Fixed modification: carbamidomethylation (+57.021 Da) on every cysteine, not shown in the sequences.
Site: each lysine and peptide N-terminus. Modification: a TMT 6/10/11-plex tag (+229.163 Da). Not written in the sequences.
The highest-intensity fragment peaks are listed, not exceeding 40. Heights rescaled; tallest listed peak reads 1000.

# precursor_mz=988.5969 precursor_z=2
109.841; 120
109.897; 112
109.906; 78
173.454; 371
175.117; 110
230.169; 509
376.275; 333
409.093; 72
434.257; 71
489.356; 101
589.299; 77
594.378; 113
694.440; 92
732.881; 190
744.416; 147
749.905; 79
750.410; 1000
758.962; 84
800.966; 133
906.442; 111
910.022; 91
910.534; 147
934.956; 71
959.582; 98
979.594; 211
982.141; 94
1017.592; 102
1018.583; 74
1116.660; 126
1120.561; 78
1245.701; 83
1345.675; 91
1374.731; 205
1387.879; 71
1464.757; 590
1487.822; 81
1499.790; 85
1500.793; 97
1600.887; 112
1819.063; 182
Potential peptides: {"TEEAKVEELIK": "99%"}
Modified residues: only the fixed ones | Molecular formula: C80[13C]12H157N16[15N]3O27 | Matched intensity: 37% | Backbone bonds with an ion: 8 of 10 | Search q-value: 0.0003 | Protein: T-complex protein 1 subunit theta (CCT8, Q94K05) | Stretches of unproven order: T1-E2, A4-K5
Labelled peaks: 230.169 [intact tag] | 376.275 [y1] | 489.356 [y2] | 589.299 [b3] | 694.440 [y8(2+)] | 744.416 [b9(2+)] | 758.962 [y9(2+)] | 800.966 [b10(2+)] | 959.582 [y6] | 979.594 [precursor-H2O(2+)] | 1017.592 [b5] | 1116.660 [b6] | 1245.701 [b7] | 1374.731 [b8] | 1387.879 [y8] | 1487.822 [b9]

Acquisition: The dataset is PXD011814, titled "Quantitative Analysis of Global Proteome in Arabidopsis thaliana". Species sampled: Arabidopsis thaliana. Recorded for this sample: material: seedling. Enzymatic digestion was performed using trypsin. The peptide ions were fragmented by HCD; the mass spectrometer was Q Exactive.